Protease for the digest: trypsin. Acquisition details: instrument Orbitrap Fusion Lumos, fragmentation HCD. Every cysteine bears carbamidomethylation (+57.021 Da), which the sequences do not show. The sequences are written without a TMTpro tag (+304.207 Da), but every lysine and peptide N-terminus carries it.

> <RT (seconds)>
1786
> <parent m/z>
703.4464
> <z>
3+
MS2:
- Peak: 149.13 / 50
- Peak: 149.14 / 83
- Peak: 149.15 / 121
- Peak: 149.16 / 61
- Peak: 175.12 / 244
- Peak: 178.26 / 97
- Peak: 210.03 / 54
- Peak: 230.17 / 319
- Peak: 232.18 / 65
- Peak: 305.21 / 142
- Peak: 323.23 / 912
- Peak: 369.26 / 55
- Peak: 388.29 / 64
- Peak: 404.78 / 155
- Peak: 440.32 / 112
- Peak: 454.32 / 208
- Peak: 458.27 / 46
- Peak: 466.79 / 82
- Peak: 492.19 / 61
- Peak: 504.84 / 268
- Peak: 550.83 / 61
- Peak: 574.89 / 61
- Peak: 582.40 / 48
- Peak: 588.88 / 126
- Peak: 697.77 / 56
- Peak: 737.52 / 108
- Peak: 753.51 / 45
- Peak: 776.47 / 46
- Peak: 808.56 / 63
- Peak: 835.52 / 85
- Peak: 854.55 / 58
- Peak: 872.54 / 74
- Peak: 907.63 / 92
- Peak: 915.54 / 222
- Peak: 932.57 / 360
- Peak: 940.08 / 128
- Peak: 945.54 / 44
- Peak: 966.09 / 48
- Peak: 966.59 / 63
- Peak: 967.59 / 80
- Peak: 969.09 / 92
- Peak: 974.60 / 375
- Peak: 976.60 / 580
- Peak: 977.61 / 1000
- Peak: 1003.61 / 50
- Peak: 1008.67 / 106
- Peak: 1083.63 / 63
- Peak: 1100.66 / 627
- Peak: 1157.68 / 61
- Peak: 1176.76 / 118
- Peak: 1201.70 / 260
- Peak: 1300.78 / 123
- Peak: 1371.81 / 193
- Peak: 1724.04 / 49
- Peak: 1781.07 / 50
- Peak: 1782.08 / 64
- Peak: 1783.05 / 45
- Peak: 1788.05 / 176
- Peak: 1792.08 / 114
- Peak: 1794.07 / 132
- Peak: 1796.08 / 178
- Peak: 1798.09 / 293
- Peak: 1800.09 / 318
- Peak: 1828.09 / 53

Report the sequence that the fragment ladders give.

The neutral mass calculated from the precursor m/z 703.4464 and charge 3+ is 2107.317 Da.

y ions: C-terminus first, starting mass water plus a proton (19.018):
y1 175.12: +156.10 = R
y(n) 835.52: +660.40 = a gap (residues unknown)
y(n) 932.57: +97.05 = P
y(n) 1003.61: +71.04 = A
y(n) 1100.66: +97.05 = P
y(n) 1201.70: +101.04 = T
y(n) 1300.78: +99.08 = V
y(n) 1371.81: +71.03 = A
From the last y ion to the whole peptide (MH+): 736.51 = K(+304.21) with the terminal +304.21

b series, N-terminal end first, starting from the mass of a proton (1.007):
b1 737.52: +736.51 = K(+304.21) with the terminal +304.21
b2 808.56: +71.04 = A
b3 907.63: +99.07 = V
b4 1008.67: +101.04 = T
b6 1176.76: +168.09 = a gap that may be A + P (this step gives no order)

The steps fix KAVTPAP(660.40 Da)R, where a mass stands for residues that they leave open.

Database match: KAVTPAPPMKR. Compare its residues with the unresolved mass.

PMK[TMTpro] weighs 660.395, for the gap of 660.40.
Peptide mass: 2107.312 Da (calculated).

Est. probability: 99%
Explained peaks:
  175.12 y1
  305.21 intact tag
  369.26 b1(2+)
  404.78 b2(2+)
  454.32 b3(2+)
  458.27 y5-17(2+)
  466.79 y5(2+)
  504.84 b4(2+)
  550.83 y7(2+)
  588.88 b6(2+)
  697.77 precursor-17(3+)
  737.52 b1
  808.56 b2
  835.52 y4
  907.63 b3
  915.54 y5-17
  932.57 y5
  1003.61 y6
  1008.67 b4
  1083.63 y7-17
  1100.66 y7
  1176.76 b6
  1201.70 y8
  1300.78 y9
  1371.81 y10